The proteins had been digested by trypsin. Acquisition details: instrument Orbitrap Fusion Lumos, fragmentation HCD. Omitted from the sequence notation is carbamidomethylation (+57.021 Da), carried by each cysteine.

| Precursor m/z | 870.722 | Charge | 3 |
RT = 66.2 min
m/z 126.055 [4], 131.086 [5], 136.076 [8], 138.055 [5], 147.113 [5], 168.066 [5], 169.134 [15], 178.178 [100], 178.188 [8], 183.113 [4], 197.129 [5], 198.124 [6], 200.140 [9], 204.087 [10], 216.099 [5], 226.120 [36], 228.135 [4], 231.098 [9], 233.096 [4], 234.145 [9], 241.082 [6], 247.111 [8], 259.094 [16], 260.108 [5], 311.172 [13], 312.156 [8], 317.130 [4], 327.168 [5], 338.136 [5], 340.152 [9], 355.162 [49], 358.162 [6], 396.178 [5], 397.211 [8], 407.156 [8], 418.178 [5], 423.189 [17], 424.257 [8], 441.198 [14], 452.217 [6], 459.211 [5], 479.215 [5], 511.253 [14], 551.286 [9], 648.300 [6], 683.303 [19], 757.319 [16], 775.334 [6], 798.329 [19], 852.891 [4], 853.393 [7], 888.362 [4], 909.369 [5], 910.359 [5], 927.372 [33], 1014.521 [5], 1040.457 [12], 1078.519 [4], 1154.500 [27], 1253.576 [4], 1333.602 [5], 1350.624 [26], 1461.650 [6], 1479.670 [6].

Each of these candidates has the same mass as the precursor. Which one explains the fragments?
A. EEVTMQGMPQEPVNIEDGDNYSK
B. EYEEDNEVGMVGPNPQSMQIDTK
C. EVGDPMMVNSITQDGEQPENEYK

EEVTMQGMPQEPVNIEDGDNYSK, labeled A.

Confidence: high
Ion assignments: 136.076: imm(Y), 147.113: y1, 169.134: int. PV-28, 197.129: int. PV, 198.124: int. PQ-28, 200.140: int. NI-28, 226.120: int. PQ, 228.135: int. NI, 231.098: a2, 233.096: int. TM, 234.145: y2, 241.082: b2-18, 259.094: b2, 260.108: int. MQ, 311.172: int. PVN, 317.130: int. MQG, 340.152: b3-18, 355.162: int. PQE, 358.162: b3, 397.211: y3, 418.178: int. TMQG, 424.257: int. PVNI, 441.198: b4-18, 452.217: int. PQEP, 459.211: b4, 511.253: y4, 551.286: int. PQEPV, 683.303: y6, 757.319: b7-18, 775.334: b7, 798.329: y7, 852.891: y15^2, 853.393: y15^2 M+1, 888.362: b8-18, 909.369: y8-18, 927.372: y8, 1040.457: y9, 1154.500: y10, 1253.576: y11, 1333.602: y12-17, 1350.624: y12, 1461.650: y13-18, 1479.670: y13